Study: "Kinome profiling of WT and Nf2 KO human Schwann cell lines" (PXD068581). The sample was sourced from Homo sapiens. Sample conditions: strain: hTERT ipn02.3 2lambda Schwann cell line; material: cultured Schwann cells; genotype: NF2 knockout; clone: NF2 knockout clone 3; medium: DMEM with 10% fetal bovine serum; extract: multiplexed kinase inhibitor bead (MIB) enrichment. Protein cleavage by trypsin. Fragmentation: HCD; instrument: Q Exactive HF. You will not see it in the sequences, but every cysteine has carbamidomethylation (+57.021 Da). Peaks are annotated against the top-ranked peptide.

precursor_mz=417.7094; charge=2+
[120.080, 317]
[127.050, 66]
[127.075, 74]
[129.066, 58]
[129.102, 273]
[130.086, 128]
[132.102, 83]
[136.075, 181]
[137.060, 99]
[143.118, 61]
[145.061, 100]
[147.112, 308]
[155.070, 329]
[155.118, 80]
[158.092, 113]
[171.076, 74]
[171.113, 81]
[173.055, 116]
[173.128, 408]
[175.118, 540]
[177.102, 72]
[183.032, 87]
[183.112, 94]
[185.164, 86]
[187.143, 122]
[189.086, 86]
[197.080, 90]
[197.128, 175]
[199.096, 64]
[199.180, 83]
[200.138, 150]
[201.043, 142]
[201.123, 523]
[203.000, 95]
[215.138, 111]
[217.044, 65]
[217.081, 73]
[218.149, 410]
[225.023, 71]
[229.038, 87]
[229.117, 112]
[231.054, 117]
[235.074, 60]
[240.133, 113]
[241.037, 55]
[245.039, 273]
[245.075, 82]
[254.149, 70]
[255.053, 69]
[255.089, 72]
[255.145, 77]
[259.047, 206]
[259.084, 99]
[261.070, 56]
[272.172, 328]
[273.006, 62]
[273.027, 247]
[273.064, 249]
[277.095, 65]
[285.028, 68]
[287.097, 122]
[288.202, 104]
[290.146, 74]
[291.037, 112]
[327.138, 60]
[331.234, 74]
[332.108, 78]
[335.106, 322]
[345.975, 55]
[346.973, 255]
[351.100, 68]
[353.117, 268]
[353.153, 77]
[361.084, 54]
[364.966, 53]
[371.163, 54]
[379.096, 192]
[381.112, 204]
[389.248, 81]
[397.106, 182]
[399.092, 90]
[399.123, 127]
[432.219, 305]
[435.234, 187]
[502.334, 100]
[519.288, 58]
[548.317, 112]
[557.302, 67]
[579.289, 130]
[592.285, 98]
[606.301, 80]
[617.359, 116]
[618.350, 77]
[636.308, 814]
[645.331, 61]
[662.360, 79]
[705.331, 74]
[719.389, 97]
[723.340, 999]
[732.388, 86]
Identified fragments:
136.075,imm(Y)
145.061,a2
158.092,y1-NH3
173.055,b2
175.118,y1
255.145,y2-NH3
272.172,y2
287.097,b3
435.234,y3
548.317,y4
645.331,y5-NH3
662.360,y5
Match: DGNLYPR (probable, 90%)
Theoretical neutral mass: 833.4032 Da | Precursor mass error: +1.3 ppm | Cleavages seen: 5 of 6 | Species: Homo sapiens | Observed mass: 833.404 Da | Cleavage: one end was not made by the enzyme | Order not fixed by the main ion series: D1-G2